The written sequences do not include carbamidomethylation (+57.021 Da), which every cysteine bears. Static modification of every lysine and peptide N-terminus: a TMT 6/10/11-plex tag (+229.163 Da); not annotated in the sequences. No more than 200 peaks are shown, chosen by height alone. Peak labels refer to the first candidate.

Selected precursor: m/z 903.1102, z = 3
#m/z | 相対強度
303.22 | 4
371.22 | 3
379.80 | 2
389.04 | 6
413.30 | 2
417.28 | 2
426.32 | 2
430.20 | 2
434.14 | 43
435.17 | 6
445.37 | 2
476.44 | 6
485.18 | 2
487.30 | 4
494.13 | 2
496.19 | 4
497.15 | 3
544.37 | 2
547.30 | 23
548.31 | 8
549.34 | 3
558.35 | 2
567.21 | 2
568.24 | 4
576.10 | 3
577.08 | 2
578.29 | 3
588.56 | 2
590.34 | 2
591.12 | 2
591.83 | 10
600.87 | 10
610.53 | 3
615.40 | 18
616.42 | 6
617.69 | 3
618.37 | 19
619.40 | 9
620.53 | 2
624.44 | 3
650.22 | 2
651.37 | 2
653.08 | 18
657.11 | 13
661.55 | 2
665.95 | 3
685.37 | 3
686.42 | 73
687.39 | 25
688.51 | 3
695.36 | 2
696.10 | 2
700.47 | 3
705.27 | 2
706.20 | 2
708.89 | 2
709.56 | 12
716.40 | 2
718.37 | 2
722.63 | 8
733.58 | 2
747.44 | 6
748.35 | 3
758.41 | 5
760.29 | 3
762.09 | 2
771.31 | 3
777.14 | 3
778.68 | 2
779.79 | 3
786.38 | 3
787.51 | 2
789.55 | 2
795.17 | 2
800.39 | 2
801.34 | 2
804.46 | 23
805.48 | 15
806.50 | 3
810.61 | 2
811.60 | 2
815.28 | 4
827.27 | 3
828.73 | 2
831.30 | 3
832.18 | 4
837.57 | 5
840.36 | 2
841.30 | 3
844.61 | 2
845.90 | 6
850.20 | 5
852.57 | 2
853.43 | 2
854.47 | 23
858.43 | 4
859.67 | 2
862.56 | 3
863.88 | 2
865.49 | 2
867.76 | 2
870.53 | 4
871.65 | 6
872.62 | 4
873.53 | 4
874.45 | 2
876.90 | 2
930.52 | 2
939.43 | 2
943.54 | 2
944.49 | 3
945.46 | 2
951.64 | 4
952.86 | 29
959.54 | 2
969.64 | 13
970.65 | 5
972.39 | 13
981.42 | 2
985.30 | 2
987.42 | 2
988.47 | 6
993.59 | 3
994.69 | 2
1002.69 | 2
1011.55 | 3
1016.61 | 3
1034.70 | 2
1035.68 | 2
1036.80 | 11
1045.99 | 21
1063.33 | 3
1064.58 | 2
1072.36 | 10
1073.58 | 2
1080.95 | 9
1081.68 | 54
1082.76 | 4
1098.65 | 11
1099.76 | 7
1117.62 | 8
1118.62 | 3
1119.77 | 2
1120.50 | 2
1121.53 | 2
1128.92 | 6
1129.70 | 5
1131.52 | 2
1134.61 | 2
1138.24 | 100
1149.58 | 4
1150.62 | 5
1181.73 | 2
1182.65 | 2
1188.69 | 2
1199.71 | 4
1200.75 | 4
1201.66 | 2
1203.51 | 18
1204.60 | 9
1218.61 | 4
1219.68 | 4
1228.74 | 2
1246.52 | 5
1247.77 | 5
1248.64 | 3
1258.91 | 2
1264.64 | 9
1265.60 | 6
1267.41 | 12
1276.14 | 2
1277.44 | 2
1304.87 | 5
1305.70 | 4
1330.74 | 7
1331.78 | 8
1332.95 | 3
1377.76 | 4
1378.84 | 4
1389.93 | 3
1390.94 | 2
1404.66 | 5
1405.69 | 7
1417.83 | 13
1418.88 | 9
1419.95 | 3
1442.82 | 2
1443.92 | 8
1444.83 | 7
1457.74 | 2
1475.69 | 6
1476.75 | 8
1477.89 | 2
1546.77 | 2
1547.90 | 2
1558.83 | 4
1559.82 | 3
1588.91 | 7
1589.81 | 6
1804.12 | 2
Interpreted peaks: 686.42 -> b6; 434.14 -> y3; 952.86 -> b17^2; 687.39 -> b6 M+1; 547.30 -> y4; 804.46 -> y7; 1045.99 -> b19^2; 618.37 -> y5; 615.40 -> b5; 1203.51 -> b22^2; 969.64 -> b9; 657.11 -> b12-H2O^2; 1267.41 -> b23^2; 1098.65 -> b10; 1036.80 -> b19-H2O^2; 619.40 -> y5 M+1; 1264.64 -> y11; 1080.95 -> b20^2; 1443.92 -> b13; 548.31 -> y4 M+1; 1330.74 -> b12; 1444.83 -> b13 M+1; 1099.76 -> b10 M+1; 435.17 -> y3 M+1; 616.42 -> b5 M+1; 747.44 -> y6; 1265.60 -> y11 M+1; 970.65 -> b9 M+1; 1246.52 -> y11-H2O; 303.22 -> y2; 870.53 -> b8; 1558.83 -> b14; 1199.71 -> b11; 1200.75 -> b11 M+1; 1149.58 -> y10; 487.30 -> b3; 748.35 -> y6 M+1; 786.38 -> y7-H2O; 1559.82 -> b14 M+1; 544.37 -> b4
Potential peptides:
1) SLGGAAPSVETMLDDETGEALMQR [very high, 99%]
Modifications: only the fixed ones | Elemental formula: C109[13C]4H188N29[15N]O42S2 | Calculated mass: 2706.3043 Da | Precursor error: +1.6 ppm | Explained intensity: 40% | Cleavages seen: 18 of 23 | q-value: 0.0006 | Measured neutral mass: 2706.309 Da | Residues whose order the peaks leave open: S1-G3, P7-S8, D15-T17

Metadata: The sample was sourced from Pelagomonas calceolata. The sample: strain: CCMP1756; material: cells; medium: Aquil synthetic seawater; mixed conditions: iron replete, deplete and resupply at high and low light, day and night, plus pooled reference; fraction: 4. Protease: trypsin. Which instrument and fragmentation? LTQ Orbitrap Velos and CID. Fragment masses are of low resolution, good to about 0.5 m/z.